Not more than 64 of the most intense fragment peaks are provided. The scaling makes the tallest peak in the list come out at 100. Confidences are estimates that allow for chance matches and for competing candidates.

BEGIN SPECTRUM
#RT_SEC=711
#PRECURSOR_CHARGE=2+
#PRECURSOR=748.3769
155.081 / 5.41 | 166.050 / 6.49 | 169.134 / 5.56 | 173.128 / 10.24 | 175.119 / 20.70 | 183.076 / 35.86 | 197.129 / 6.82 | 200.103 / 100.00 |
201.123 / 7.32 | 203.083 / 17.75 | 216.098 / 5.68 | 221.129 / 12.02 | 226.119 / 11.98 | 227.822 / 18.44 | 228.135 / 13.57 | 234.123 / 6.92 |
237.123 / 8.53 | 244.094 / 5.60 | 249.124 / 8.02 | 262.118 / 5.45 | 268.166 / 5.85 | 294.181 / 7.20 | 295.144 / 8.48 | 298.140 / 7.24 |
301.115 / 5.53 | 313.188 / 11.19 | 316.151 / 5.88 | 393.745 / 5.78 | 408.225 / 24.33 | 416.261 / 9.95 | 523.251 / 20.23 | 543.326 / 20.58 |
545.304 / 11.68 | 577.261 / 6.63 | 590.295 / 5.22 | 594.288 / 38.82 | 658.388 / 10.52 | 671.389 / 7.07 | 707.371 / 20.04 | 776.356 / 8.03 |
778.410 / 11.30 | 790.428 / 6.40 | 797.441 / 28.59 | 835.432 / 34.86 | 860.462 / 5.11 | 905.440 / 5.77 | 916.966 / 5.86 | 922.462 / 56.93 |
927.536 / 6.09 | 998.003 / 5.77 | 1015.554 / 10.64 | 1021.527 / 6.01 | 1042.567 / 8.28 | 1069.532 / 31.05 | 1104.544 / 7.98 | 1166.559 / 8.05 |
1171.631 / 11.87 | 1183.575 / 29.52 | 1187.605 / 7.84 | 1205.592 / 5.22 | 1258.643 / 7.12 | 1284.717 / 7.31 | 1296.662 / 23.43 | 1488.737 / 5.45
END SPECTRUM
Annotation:
- 183.076: b2-NH3
- 200.103: b2
- 216.098: internal-SGA
- 228.135: internal-LN
- 234.123: internal-NF-CO
- 262.118: internal-NF
- 294.181: y2
- 301.115: internal-ADN
- 313.188: b3
- 408.225: y3
- 523.251: y4
- 577.261: y5-NH3
- 594.288: y5
- 707.371: y6
- 778.410: y7
- 835.432: y8
- 905.440: y9-NH3
- 922.462: y9
- 1069.532: y10
- 1183.575: y11
- 1296.662: y12
Proposed peptide: AQLNFSGAIADNFK - 0.45; alternatively AQINFSGAIADNFK - 0.45
Precursor neutral mass: 1494.739 Da

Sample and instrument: The proteins were cleaved with trypsin. Acquisition instrument: Orbitrap Exploris 240.